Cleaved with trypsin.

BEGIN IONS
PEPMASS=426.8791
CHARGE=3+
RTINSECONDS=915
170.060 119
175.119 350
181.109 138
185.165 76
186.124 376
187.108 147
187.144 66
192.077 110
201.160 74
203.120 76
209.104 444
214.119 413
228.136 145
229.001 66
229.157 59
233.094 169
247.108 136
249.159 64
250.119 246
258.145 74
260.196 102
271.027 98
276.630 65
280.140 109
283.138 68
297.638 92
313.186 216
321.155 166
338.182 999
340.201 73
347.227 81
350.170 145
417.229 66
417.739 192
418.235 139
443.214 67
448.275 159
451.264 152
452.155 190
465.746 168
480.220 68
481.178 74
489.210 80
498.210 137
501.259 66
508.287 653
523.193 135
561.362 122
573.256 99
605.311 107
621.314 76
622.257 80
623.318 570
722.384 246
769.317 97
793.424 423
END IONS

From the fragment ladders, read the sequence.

Precursor neutral mass is 1277.615 Da (m/z 426.8791, charge state 3+).

For the y series, read from the C-terminus and start from water plus a proton (19.018):
y1 175.119: +156.101 = R
y2 338.182: +163.063 = Y
y3 451.264: +113.082 = L/I
y4 508.287: +57.023 = G
y5 623.318: +115.031 = D
y6 722.384: +99.066 = V
y7 793.424: +71.040 = A
MH+ minus the last y ion: 485.20 = residues left unassigned

Partial sequence: <gap 485.20>AVDGLYR. Each L may be isoleucine.

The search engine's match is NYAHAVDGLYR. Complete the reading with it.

485.20: NYAH, 485.202 by calculation
Its calculated mass is 1277.615 Da, and the precursor gives 1277.615.

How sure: secure, 99%
Interpreted peaks:
175.12 → y1
181.11 → int(AH-CO)
209.10 → int(AH)
250.12 → a2
280.14 → int(AHA)
321.16 → a3
338.18 → y2
451.26 → y3
465.75 → y8(2+)
501.26 → y9(2+)
508.29 → y4
605.31 → y5-H2O
623.32 → y5
722.38 → y6
793.42 → y7